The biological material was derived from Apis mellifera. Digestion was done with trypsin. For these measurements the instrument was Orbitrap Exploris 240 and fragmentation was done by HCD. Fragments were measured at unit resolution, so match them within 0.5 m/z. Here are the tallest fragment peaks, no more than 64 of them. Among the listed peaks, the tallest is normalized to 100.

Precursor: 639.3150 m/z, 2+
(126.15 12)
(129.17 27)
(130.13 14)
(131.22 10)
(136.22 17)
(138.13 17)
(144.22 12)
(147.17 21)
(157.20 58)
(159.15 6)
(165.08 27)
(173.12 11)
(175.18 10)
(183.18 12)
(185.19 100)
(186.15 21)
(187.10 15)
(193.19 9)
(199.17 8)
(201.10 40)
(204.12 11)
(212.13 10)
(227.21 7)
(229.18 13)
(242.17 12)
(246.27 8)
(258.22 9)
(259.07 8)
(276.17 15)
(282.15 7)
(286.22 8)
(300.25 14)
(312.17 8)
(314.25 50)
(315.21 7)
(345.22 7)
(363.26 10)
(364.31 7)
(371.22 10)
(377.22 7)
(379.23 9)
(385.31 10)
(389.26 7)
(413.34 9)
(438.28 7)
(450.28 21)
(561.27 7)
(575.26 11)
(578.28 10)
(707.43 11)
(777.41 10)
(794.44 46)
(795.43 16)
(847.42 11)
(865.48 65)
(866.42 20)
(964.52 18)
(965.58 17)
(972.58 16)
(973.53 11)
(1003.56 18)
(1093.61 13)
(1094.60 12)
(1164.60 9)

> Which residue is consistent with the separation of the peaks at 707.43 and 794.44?
The residue mass of serine (S) is 87.03, which matches the gap of 87.01.

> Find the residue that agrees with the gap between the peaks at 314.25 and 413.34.
The two peaks differ by 99.09; this matches valine (V), residue mass 99.07.

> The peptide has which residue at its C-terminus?
K (lysine).

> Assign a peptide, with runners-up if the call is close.
LAEVASEQSSEK
Reliability: very high

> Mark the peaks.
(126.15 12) unknown
(129.17 27) y1-H2O
(130.13 14) unknown
(131.22 10) unknown
(136.22 17) unknown
(138.13 17) unknown
(144.22 12) unknown
(147.17 21) y1
(157.20 58) a2
(159.15 6) unknown
(165.08 27) unknown
(173.12 11) unknown
(175.18 10) unknown
(183.18 12) unknown
(185.19 100) b2
(186.15 21) unknown
(187.10 15) unknown
(193.19 9) unknown
(199.17 8) unknown
(201.10 40) unknown
(204.12 11) unknown
(212.13 10) unknown
(227.21 7) unknown
(229.18 13) unknown
(242.17 12) unknown
(246.27 8) unknown
(258.22 9) y2-H2O
(259.07 8) unknown
(276.17 15) y2
(282.15 7) unknown
(286.22 8) a3
(300.25 14) unknown
(312.17 8) unknown
(314.25 50) b3
(315.21 7) unknown
(345.22 7) unknown
(363.26 10) y3
(364.31 7) unknown
(371.22 10) unknown
(377.22 7) unknown
(379.23 9) unknown
(385.31 10) a4
(389.26 7) unknown
(413.34 9) b4
(438.28 7) unknown
(450.28 21) y4
(561.27 7) y5-NH3
(575.26 11) unknown
(578.28 10) y5
(707.43 11) y6
(777.41 10) y7-NH3
(794.44 46) y7
(795.43 16) y7 iso1
(847.42 11) y8-H2O
(865.48 65) y8
(866.42 20) y8 iso1
(964.52 18) y9
(965.58 17) unknown
(972.58 16) unknown
(973.53 11) unknown
(1003.56 18) unknown
(1093.61 13) y10
(1094.60 12) unknown
(1164.60 9) y11

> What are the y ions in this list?
y1, y2, y3, y4, y5, y6, y7, y8, y9, y10 and y11.

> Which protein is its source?
Probable DNA-directed RNA polymerases I and III subunit RPAC2 (725633, A0A7M7LKL2), residues 4 to 15.